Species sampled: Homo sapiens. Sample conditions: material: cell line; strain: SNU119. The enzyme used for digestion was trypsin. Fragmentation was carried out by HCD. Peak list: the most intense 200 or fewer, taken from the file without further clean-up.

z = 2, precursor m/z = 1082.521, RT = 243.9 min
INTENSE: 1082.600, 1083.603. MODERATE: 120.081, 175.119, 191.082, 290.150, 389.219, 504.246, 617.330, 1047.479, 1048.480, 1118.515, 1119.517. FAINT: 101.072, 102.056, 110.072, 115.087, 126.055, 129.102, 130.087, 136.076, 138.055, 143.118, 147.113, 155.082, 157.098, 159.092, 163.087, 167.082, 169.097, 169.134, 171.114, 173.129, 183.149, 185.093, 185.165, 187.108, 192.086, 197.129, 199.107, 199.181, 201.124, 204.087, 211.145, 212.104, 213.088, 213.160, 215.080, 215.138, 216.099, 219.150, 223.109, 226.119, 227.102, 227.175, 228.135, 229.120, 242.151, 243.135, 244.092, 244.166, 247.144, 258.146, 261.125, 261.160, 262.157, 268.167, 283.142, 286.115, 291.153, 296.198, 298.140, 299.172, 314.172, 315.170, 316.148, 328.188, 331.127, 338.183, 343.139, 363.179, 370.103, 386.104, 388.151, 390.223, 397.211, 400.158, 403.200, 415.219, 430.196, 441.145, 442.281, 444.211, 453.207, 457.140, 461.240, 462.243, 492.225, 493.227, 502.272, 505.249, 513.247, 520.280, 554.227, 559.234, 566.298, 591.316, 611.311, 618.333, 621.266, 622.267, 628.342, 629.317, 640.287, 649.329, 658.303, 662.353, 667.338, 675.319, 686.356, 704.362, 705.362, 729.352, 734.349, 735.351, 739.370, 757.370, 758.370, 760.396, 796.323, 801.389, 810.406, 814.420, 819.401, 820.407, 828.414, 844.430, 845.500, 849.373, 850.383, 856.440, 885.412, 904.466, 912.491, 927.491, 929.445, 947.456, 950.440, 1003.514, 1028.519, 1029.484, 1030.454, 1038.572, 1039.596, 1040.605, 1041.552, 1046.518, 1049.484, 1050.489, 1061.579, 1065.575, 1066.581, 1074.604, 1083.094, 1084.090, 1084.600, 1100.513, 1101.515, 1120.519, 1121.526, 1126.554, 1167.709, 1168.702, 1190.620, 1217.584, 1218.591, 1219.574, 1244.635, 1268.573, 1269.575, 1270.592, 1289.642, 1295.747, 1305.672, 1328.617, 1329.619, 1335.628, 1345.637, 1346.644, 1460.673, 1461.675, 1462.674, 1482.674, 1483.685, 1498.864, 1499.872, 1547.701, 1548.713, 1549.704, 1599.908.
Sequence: [Carbamyl]-FVVDLSDQVAPTDIEEGMR
Estimated confidence: confident, 99%
Modifications: carbamylation on the N-terminus
Molecular formula: C92H146N24O34S
Matched intensity: 52%
Protein: 26S proteasome regulatory subunit 7 (PSMC2, P35998)
Protein positions: 121-139
Precursor neutral mass: 2163.027 Da
Interpreted peaks:
101.072 → imm Q
102.056 → imm E
120.081 → imm F
143.118 → VA-CO internal
163.087 → a1
169.097 → AP internal
171.114 → VA internal
173.129 → LS-CO internal
175.119 → y1
191.082 → b1
192.086 → b1 13C
199.107 → PT internal
201.124 → LS internal
215.138 → IE-CO internal
216.099 → DQ-CO internal
228.135 → QV internal
229.120 → DL internal
243.135 → IE internal
244.092 → DQ internal
262.157 → a2
268.167 → VAP internal
290.150 → b2
291.153 → b2 13C
298.140 → DLS-H2O internal
299.172 → QVA internal
314.172 → VVD internal
316.148 → DLS internal
328.188 → VDL internal
331.127 → SDQ internal
363.179 → y3
389.219 → b3
390.223 → b3 13C
415.219 → VDLS internal
430.196 → SDQV internal
444.211 → LSDQ internal
492.225 → y4
493.227 → y4 13C
504.246 → b4
505.249 → b4 13C
617.330 → b5
618.333 → b5 13C
621.266 → y5
622.267 → y5 13C
686.356 → b6-H2O
704.362 → b6
705.362 → b6 13C
734.349 → y6
735.351 → y6 13C
849.373 → y7
850.383 → y7 13C
929.445 → b8-H2O
947.456 → b8
1029.484 → b9-NH3
1030.454 → y9-NH3
1046.518 → b9
1047.479 → y9
1048.480 → y9 13C
1049.484 → y9 13C2
1050.489 → y9 13C3
1118.515 → y10
1119.517 → y10 13C
1120.519 → y10 13C2
1121.526 → y10 13C3
1217.584 → y11
1218.591 → y11 13C
1328.617 → y12-NH3
1329.619 → y12-NH3 13C
1345.637 → y12
1346.644 → y12 13C
1460.673 → y13
1461.675 → y13 13C
1462.674 → y13 13C2
1547.701 → y14
1548.713 → y14 13C
1549.704 → y14 13C2